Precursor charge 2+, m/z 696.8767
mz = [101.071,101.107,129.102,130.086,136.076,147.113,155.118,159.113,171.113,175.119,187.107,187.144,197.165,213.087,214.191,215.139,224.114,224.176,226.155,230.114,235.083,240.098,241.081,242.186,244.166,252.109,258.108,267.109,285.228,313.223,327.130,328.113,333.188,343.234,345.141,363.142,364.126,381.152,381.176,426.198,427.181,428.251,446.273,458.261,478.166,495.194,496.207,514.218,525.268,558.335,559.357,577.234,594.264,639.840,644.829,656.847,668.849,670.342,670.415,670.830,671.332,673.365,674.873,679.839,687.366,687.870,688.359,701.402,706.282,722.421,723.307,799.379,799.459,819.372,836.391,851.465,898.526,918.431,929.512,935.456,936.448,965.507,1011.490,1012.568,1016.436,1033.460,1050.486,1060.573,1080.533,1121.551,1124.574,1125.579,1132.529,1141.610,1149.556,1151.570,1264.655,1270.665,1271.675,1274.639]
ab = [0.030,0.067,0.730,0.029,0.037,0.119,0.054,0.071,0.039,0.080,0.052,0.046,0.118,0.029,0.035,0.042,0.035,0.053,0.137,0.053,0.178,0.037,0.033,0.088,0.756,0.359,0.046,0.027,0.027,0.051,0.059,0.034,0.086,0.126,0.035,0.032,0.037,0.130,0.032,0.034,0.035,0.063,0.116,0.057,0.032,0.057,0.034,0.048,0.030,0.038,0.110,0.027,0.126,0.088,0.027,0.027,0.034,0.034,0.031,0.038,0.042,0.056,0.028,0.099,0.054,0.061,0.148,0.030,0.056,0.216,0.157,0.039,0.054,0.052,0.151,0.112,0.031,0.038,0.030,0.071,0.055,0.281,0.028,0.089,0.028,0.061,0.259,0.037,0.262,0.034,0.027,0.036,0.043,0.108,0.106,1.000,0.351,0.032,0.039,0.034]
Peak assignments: {"a(1)": 101.107, "immonium Y": 136.076, "y(1)": 175.119, "a(2)": 214.191, "b(2)-H2O": 224.176, "b(2)": 242.186, "a(3)": 285.228, "b(3)": 313.223, "y(3)": 333.188, "b(4)": 428.251, "y(4)": 446.273, "b(5)-NH3": 525.268, "y(5)": 559.357, "b(6)": 671.332, "p-H2O(2+)": 687.870, "p-NH3(2+)": 688.359, "y(6)": 722.421, "y(7)": 851.465, "y(8)": 965.507, "b(9)": 1060.573, "y(9)": 1080.533, "y(10)": 1151.570, "y(11)": 1264.655}
Proposed peptides:
1. KIADNEYILSAR (very strong, 99%)
Mods: none; Formula: C61H101N17O20; Theoretical neutral mass: 1391.7409 Da; Precursor mass error: -1.5 ppm; Share of listed intensity explained: 35%; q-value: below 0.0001; Precursor neutral mass: 1391.739 Da; Residues whose order the peaks leave open: S10-A11

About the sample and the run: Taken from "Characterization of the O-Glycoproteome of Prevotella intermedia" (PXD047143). The specimen is from Prevotella intermedia ATCC 25611 = DSM 20706. Recorded for this sample: strain: ATCC 25611. Cleaved with trypsin. Spectrometer: Orbitrap Fusion Lumos.